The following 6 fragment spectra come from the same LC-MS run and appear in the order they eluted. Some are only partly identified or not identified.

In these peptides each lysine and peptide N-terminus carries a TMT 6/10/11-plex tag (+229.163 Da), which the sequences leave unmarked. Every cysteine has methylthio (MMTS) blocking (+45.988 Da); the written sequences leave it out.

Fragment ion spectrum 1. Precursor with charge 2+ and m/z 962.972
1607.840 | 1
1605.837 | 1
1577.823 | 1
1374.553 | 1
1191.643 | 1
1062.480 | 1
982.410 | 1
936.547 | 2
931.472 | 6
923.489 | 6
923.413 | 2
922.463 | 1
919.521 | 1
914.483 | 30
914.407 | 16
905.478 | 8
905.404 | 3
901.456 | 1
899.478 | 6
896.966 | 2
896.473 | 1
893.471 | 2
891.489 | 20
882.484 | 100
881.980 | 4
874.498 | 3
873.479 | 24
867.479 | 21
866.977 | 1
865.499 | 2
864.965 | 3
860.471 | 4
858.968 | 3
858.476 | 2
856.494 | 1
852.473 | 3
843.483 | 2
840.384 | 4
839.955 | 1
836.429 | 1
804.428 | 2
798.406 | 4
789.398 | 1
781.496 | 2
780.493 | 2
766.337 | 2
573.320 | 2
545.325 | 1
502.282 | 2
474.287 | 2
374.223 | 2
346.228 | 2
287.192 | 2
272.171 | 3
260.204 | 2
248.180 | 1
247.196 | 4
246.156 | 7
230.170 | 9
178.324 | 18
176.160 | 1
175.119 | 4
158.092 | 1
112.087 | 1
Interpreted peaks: 112.087 is R-NH3 immonium, 158.092 is y1-NH3, 175.119 is y1, 230.170 is intact tag, 287.192 is b1, 346.228 is a2, 374.223 is b2, 474.287 is a3, 502.282 is b3, 545.325 is a4, 573.320 is b4, 780.493 is y4, 936.547 is y6-H3PO4
Leading candidate: GSQAGGGM[+15.9949]SS[+79.9663]FKTR
Assignment confidence: uncertain, 45%
Lower-ranked matches: GSQAGGGM[+15.9949]S[+79.9663]SFKTR (uncertain, 40%)
The fragments leave the site open.

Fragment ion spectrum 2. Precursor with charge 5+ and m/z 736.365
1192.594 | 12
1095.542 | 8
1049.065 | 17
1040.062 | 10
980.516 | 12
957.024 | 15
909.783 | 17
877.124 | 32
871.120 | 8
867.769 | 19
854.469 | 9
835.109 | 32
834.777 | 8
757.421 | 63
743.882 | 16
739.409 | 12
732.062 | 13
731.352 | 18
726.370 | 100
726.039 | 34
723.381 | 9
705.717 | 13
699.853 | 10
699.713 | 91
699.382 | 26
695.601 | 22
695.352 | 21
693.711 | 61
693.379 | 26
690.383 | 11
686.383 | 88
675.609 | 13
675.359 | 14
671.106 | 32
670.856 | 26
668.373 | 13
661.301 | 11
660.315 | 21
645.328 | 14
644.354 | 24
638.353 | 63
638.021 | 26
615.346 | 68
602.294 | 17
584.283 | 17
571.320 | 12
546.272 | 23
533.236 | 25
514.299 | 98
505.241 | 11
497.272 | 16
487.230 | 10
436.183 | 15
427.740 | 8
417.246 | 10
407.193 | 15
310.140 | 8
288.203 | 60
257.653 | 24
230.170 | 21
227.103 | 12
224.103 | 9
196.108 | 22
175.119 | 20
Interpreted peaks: 175.119 is y1, 230.170 is intact tag, 257.653 is y4^2+, 288.203 is y2, 310.140 is internal-PPD, 407.193 is internal-PPPD, 417.246 is y3, 427.740 is y8^2+, 497.272 is y4-NH3, 514.299 is y4, 546.272 is b3, 615.346 is y5, 645.328 is y13-H3PO4^2+, 660.315 is b4, 668.373 is y6-H2O, 686.383 is y6, 731.352 is b5, 739.409 is y7-H2O, 757.421 is y7, 854.469 is y8, 957.024 is b12-NH3^2+, 980.516 is y10-H3PO4, 1095.542 is y11-H3PO4, 1192.594 is y12-H3PO4
Leading candidate: NSDNAPEKGNKSPS[+79.9663]PPPDGS[+79.9663]PAATPEIR
Assignment confidence: uncertain, 55%
Lower-ranked matches: NSDNAPEKGNKS[+79.9663]PSPPPDGS[+79.9663]PAATPEIR (uncertain, 45%)
The fragments leave the site open.

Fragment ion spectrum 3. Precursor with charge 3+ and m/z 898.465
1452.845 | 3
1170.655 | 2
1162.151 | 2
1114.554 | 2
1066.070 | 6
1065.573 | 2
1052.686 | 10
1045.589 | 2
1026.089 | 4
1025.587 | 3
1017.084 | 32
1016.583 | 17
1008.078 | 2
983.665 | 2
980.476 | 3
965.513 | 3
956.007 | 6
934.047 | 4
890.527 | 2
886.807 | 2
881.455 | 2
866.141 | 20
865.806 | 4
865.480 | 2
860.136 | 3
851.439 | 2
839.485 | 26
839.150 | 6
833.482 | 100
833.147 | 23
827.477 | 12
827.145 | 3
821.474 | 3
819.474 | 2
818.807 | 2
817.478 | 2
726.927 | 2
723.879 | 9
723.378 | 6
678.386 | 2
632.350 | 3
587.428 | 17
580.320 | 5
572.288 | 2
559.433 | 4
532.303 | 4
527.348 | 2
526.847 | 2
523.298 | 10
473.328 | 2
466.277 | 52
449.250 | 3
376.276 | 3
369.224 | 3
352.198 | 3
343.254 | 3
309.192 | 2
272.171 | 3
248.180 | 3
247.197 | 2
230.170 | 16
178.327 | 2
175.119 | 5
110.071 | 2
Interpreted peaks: 175.119 is y1, 230.170 is intact tag, 272.171 is y2, 352.198 is y3-NH3, 369.224 is y3, 449.250 is y4-NH3, 466.277 is y4, 523.298 is y10-H3PO4^2+, 526.847 is b6-H3PO4^2+, 527.348 is b6-H3PO4^2+ M+1, 559.433 is a1, 572.288 is y10^2+, 587.428 is b1, 632.350 is y6-H3PO4, 723.378 is y14-H3PO4^2+, 723.879 is y14-H3PO4^2+ M+1, 726.927 is b10-H3PO4^2+, 865.806 is prec-H3PO4^3+, 983.665 is b5, 1045.589 is y10-H3PO4, 1052.686 is b6-H3PO4, 1065.573 is b16-H3PO4^2+, 1114.554 is b16^2+, 1452.845 is b10-H3PO4
Leading candidate: KPLSVS[+79.9663]PSTDGLRSPS[+79.9663]PPPR
Assignment confidence: favoured, 65%
Lower-ranked matches: KPLSVS[+79.9663]PSTDGLRS[+79.9663]PSPPPR (outside chance, 20%)
The fragments leave the site open.

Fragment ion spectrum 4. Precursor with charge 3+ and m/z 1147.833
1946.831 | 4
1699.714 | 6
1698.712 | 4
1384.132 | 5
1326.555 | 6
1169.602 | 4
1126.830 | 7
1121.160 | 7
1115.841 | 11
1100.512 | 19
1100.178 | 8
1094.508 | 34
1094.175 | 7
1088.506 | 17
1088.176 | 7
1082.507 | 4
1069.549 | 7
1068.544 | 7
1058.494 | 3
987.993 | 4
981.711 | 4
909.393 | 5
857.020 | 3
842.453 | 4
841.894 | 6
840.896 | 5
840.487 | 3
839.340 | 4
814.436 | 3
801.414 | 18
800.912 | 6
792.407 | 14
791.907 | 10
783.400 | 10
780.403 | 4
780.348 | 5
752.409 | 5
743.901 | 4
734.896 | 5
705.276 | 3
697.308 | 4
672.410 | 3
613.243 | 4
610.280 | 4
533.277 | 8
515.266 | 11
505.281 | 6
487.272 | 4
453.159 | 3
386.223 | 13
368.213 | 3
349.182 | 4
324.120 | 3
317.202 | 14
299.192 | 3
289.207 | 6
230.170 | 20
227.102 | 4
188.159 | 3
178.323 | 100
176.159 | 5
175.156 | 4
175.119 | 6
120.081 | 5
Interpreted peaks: 120.081 is F immonium, 175.119 is y1, 230.170 is intact tag, 289.207 is a1, 317.202 is b1, 349.182 is y3, 386.223 is b2-H3PO4, 515.266 is b3-H3PO4, 610.280 is y6, 613.243 is b3, 697.308 is y7, 780.348 is y8-CH4SO, 791.907 is b12-H3PO4^2+, 792.407 is b12-H3PO4^2+ M+1, 839.340 is b5, 840.896 is b12^2+, 909.393 is y9-CH4SO
Leading candidate: SS[+79.9663]EPEVFVRPQDSIGDEASEEM[+15.9949]SSSSSSR
Assignment confidence: favoured, 75%
Lower-ranked matches: S[+79.9663]SEPEVFVRPQDSIGDEASEEM[+15.9949]SSSSSSR (outside chance, 10%)
The fragments leave the site open.

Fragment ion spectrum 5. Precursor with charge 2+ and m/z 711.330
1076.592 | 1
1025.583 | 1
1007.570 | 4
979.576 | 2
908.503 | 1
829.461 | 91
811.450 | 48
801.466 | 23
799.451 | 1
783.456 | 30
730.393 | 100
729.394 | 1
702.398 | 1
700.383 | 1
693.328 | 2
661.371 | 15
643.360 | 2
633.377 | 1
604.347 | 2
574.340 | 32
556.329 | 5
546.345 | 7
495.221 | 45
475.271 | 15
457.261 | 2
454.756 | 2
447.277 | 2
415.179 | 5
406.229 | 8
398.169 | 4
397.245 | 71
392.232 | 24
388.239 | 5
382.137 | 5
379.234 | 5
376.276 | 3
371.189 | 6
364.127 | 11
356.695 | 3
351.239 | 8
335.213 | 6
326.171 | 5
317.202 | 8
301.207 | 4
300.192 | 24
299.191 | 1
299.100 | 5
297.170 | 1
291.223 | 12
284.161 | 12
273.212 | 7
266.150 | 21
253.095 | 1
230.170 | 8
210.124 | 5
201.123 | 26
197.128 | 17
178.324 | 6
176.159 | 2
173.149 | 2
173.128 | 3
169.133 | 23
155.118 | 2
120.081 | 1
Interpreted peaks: 169.133 is internal-VP-CO, 197.128 is internal-VP, 201.123 is y2-H3PO4, 230.170 is intact tag, 273.212 is a1, 299.100 is y2, 300.192 is y3-H3PO4, 301.207 is b1, 364.127 is internal-S[+79.9663]VP, 388.239 is b2, 397.245 is y4-H3PO4, 398.169 is y3, 447.277 is a3, 457.261 is b3-H2O, 475.271 is b3, 495.221 is y4, 546.345 is a4, 556.329 is b4-H2O, 574.340 is b4, 633.377 is a5, 643.360 is b5-H2O, 661.371 is b5, 730.393 is b6-H3PO4, 829.461 is b7-H3PO4, 1025.583 is b9-H3PO4
Leading candidate: ASSVSS[+79.9663]VPVS[+79.9663]I
Assignment confidence: probable, 95%
Monoisotopic mass: 1420.6455 Da | Intensity explained: 65% | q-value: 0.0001

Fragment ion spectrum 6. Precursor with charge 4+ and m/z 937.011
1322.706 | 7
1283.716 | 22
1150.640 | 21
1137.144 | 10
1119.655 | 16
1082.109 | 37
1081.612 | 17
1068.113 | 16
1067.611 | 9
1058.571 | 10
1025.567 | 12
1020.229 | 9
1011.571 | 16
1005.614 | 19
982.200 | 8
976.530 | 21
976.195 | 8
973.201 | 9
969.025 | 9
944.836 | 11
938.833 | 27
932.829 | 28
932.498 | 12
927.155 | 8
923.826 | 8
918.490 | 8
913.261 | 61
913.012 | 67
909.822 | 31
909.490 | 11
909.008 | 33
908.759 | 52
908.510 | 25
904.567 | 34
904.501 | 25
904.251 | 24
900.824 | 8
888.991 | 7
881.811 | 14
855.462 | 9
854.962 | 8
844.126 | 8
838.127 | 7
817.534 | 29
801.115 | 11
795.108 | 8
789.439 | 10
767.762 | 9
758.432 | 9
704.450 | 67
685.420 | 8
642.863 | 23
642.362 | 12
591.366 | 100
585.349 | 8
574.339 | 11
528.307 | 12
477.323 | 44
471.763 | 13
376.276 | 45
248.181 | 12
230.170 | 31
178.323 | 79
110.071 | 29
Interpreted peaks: 110.071 is H immonium, 230.170 is intact tag, 376.276 is y1, 471.763 is b6^2+, 477.323 is y2, 528.307 is b7^2+, 574.339 is y3-NH3, 591.366 is y3, 642.362 is b9^2+, 685.420 is b4, 704.450 is y4, 817.534 is y5, 854.962 is b13-H3PO4^2+, 855.462 is b13-H3PO4^2+ M+1, 904.501 is b14-H3PO4^2+, 904.567 is y6, 932.498 is prec-H2O^4+, 1005.614 is y7, 1081.612 is b17-H3PO4^2+, 1082.109 is b17-H3PO4^2+ M+1, 1119.655 is y8, 1283.716 is b9
Leading candidate: RVAEQELLDAS[+79.9663]ERVQLLHTQNTSLINTK
Assignment confidence: secure, 99%
Monoisotopic mass: 3743.9977 Da | Intensity explained: 44% | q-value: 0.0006

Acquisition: organism=Mus musculus. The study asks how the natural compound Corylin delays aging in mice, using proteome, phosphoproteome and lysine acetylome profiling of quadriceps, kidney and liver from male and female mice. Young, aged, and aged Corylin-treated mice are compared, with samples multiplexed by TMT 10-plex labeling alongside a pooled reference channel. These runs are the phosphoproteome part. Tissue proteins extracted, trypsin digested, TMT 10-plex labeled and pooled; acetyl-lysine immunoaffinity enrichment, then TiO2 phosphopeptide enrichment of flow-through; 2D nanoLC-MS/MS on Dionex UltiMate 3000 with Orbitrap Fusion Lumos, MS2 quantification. Experimental condition: strain: C57BL/6J; material: quadriceps muscle; extract: TiO2 phosphopeptide enrichment (acetyl-lysine flow-through); sex: male; mixed groups: young, aged, aged + Corylin, pooled reference. Proteins were subjected to digestion with trypsin. The instrument used was Orbitrap Fusion Lumos.